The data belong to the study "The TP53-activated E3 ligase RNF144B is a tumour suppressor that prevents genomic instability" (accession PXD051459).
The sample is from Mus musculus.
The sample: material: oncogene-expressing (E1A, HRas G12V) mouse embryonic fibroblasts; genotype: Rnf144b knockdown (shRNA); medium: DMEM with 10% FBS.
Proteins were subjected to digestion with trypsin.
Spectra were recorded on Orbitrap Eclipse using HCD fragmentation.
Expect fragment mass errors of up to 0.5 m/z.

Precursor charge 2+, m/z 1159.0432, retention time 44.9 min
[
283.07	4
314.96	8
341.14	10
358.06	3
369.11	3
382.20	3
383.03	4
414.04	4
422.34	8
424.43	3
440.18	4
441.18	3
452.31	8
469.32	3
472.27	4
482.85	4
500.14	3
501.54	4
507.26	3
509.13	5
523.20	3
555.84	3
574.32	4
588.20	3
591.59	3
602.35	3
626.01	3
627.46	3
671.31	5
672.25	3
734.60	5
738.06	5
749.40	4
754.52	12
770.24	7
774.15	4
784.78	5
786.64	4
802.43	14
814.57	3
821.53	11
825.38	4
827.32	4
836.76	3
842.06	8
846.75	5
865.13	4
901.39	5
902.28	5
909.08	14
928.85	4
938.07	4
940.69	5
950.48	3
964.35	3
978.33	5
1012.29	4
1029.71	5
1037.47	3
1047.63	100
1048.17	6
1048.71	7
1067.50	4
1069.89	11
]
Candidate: ADQEGPGVSSENVPESSSSNIVK (fairly high, 90%)
Modified residues: none | Elemental formula: C94H153N27O41 | Precursor error: +0.1 ppm | Explained intensity: 38% | Bond coverage: 6 of 22 | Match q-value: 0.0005 | Source protein: Aprataxin and PNK-like factor (Aplf, Q9D842) | Residues: 259-281 | Species: Mus musculus
Annotation: 1047.63 [y10]; 909.08 [y18^2+]; 754.52 [b8]; 821.53 [y8]; 341.14 [y3-18]; 734.60 [y7]; 950.48 [y9]